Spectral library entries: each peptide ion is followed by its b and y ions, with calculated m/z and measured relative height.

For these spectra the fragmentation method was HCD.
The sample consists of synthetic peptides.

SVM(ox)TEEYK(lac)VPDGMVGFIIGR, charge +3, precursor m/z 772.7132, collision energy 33
175.1190	16	y1
187.1077	4	b2
232.1404	7	y2
334.1431	6	b3
345.2245	6	y3
435.1908	2	b4
458.3085	7	y4
564.2334	5	b5
581.3079	14	y11²⁺
605.3770	9	y5
630.8421	2	y12²⁺
662.3984	51	y6
693.2760	11	b6
761.4669	28	y7
778.3364	1	b13²⁺
856.3393	9	b7
892.5073	5	y8
941.4744	1	y16²⁺
949.5288	36	y9
1056.4554	6	b8
1064.5558	17	y10
1155.5238	3	b9
1161.6085	100	y11
1260.6769	5	y12

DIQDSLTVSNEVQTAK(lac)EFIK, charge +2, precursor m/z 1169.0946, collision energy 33
147.1128	9	y1
229.1183	18	b2
260.1969	9	y2
357.1768	32	b3
407.2653	14	y3
472.2038	23	b4
536.3079	22	y4
559.2358	28	b5
672.3199	5	b6
736.4240	39	y5
773.3676	8	b7
807.4611	21	y6
908.5088	29	y7
1036.5674	30	y8
1135.6357	24	y9
1264.6783	13	y10
1378.7213	24	y11
1465.7533	100	y12
1564.8217	36	y13
1665.8694	35	y14
1778.9535	5	y15

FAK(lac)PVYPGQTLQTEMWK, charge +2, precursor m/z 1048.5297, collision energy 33
147.1128	7	y1
219.1128	10	b2
333.1921	11	y2
419.2289	100	b3
464.2326	7	y3
516.2817	3	b4
593.2752	4	y4
615.3501	5	b5
659.8267	11	y11²⁺
694.3229	12	y5
741.3583	9	y12²⁺
778.4134	4	b6
822.3815	9	y6
839.4189	3	y14²⁺
935.4655	9	y7
939.4769	3	y15²⁺
1036.5132	10	y8
1164.5718	3	y9
1221.5933	7	y10
1318.6460	87	y11
1481.7094	19	y12
1580.7777	4	y13
1677.8304	22	y14

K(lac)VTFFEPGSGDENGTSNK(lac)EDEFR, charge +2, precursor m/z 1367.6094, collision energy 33
175.1190	20	y1
300.1918	23	b2
322.1874	14	y2
401.2395	28	b3
451.2299	14	y3
548.3079	9	b4
695.2995	8	y5
955.9036	26	y17²⁺
1096.4906	11	y8
1254.5597	16	y10
1368.6027	100	y11
1669.6936	10	y14
1910.7999	31	y17

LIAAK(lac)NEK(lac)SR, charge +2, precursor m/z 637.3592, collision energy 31
175.1190	48	y1
227.1754	67	b2
262.1510	24	y2
285.1865	1	b5²⁺
298.2125	19	b3
369.2496	9	b4
453.2380	19	y6²⁺
462.2671	20	y3
524.2751	12	y8²⁺
550.3033	1	b9²⁺
569.3657	2	b5
580.8171	9	y9²⁺
591.3097	4	y4
705.3526	47	y5
905.4687	38	y6
976.5058	42	y7
1047.5430	100	y8
1160.6270	2	y9

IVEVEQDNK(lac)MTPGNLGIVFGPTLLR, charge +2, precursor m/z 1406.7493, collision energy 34
175.1190	32	y1
213.1598	17	b2
288.2030	6	y2
342.2024	14	b3
441.2708	6	b4
599.3875	8	y5
656.4090	22	y6
803.4774	23	y7
902.5458	22	y8
1072.6514	17	y10
1127.5579	9	b9
1185.7354	14	y11
1356.7998	7	y13
1453.8525	100	y14
1554.9003	27	y15
1685.9407	27	y16

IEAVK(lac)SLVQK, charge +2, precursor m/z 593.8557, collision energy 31
147.1128	100	y1
243.1339	67	b2
275.1714	12	y2
314.1711	30	b3
374.2398	10	y3
413.2395	11	b4
437.2738	7	y7²⁺
472.7924	5	y8²⁺
487.3239	5	y4
574.3559	25	y5
700.3876	1	b6
774.4720	46	y6
813.4716	1	b7
944.5775	54	y8

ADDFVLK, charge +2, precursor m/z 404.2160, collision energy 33
147.1128	100	y1
187.0713	40	b2
260.1969	91	y2
302.0983	24	b3
359.2653	29	y3
449.1667	2	b4
506.3337	21	y4
621.3607	31	y5
736.3876	30	y6

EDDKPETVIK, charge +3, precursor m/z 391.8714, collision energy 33
147.1128	100	y1
180.1363	2	y3²⁺
245.0768	3	b2
260.1969	72	y2
293.1294	1	b5²⁺
343.7078	8	y6²⁺
359.2653	24	y3
407.7553	5	y7²⁺
460.3130	29	y4
465.2687	1	y8²⁺
488.1987	1	b4
522.7822	1	y9²⁺
585.2515	1	b5
589.3555	11	y5
686.4083	55	y6
814.5033	2	y7

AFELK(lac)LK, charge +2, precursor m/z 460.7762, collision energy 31
147.1128	14	y1
219.1128	35	b2
260.1969	11	y2
348.1554	7	b3
460.3130	100	y3
573.3970	37	y4
661.3555	1	b5
702.4396	72	y5
774.4396	1	b6
849.5081	9	y6

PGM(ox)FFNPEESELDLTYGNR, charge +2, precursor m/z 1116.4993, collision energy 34
155.0815	29	b2
175.1190	100	y1
302.1169	50	b3
449.1853	19	b4
723.3784	30	y6
838.4053	21	y7
1296.6067	15	y11
1522.7020	91	y13

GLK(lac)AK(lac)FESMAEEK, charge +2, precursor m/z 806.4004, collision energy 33
147.1128	10	y1
171.1128	16	b2
276.1554	18	y2
371.2289	89	b3
405.1980	11	y3
442.2660	20	b4
476.2351	27	y4
585.7710	3	y9²⁺
607.2756	16	y5
621.2896	1	y10²⁺
642.3821	7	b5
694.3076	40	y6
721.3476	8	y11²⁺
789.4505	2	b6
823.3502	35	y7
970.4186	88	y8
1170.5347	71	y9
1241.5718	100	y10
1441.6879	20	y11

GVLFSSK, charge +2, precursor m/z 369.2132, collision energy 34
147.1128	100	y1
157.0972	33	b2
270.1812	3	b3
417.2496	48	b4
504.2816	12	b5